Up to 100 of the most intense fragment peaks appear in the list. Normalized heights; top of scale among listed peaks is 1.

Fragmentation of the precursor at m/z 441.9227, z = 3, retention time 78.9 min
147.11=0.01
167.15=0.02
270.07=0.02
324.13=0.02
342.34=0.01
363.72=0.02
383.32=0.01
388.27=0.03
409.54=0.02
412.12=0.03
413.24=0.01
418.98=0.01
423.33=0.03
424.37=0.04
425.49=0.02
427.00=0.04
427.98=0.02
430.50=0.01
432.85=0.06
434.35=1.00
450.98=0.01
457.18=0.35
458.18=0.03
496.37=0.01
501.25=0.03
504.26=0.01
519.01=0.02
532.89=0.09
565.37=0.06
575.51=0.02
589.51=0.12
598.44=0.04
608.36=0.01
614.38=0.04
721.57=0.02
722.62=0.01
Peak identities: 501.25 y5 | 598.44 y6 +P | 434.35 y8^2 +LR | 565.37 y10^2 +FD | 457.18 b3 +[Carbamidomethyl]-HFD | 532.89 b9^2 | 589.51 b10^2 +I | 324.13 b2-H2O | 167.15 a1 | 458.18 b3 13C
Sequences that fit:
#1 [Carbamidomethyl]-HFDLRPAGIIK (85%)
#2 H[Carbamidomethyl]FDLRPAGIIK (5%)
Modifications: carbamidomethylation on the N-terminus
Theoretical neutral mass: 1322.7459 Da
Precursor error: +0.3 ppm
Intensity explained: 76%
Backbone bonds with an ion: 6 of 10
Measured neutral mass: 1322.746 Da

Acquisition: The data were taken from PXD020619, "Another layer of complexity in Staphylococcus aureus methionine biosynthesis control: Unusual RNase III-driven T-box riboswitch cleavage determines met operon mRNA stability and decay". Species sampled: Staphylococcus aureus subsp. aureus str. Newman. Protein cleavage by trypsin. Fragmentation = CID. Fragment masses are of low resolution, good to about 0.5 m/z.